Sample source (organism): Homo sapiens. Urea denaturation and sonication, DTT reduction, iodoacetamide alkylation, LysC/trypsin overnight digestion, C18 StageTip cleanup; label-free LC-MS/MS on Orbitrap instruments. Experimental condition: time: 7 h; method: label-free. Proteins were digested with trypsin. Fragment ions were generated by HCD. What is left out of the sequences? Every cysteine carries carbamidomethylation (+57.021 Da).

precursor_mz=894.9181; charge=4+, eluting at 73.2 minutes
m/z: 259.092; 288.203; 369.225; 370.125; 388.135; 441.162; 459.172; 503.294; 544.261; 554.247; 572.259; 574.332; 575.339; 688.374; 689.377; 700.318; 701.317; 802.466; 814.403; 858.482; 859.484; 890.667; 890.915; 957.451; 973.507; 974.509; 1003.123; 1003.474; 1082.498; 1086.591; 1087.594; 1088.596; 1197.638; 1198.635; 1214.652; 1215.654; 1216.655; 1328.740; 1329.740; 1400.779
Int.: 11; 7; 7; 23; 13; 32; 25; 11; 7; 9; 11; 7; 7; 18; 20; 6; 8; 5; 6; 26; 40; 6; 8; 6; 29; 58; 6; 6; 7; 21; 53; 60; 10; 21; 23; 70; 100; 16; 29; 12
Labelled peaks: no ion series assigned
Peptide: no peptide assigned
Measured neutral mass: 3575.643 Da